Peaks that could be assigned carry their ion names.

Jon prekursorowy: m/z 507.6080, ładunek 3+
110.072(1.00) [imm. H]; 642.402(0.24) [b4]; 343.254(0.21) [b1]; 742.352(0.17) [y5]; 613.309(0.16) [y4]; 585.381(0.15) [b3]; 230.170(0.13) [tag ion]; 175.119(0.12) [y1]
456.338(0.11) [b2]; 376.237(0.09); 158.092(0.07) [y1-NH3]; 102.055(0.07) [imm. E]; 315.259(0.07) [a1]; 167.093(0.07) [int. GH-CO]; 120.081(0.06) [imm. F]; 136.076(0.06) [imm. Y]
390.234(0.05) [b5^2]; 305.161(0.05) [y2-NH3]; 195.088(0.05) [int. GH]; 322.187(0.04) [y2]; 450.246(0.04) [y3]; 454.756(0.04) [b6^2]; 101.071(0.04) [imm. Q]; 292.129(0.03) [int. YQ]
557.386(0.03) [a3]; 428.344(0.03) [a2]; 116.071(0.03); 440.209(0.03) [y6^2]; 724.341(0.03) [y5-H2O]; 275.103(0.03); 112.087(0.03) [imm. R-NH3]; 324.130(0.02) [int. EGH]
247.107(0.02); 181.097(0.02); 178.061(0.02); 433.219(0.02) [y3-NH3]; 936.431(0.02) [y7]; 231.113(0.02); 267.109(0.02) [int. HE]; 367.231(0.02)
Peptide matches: {"(+229.16)-LIEGHEYQFR": "almost certain, 99%"}
Chemical formula: C67[13C]4H106N17[15N]O19
Theoretical neutral mass: 1519.7986 Da
Mass error: +2.3 ppm
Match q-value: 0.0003
Protein's organism: Oryctolagus cuniculus
Measured neutral mass: 1519.802 Da
Order taken from the database: none

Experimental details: In terms of species, the sample is from Oryctolagus cuniculus. Sample details: strain: New Zealand White; material: left ventricular myocardium; tmt channels: daunorubicin-treated and saline control, 3 animals each. Protease for the digest: trypsin. The fragmentation method was HCD, and the measurements were made on Q Exactive.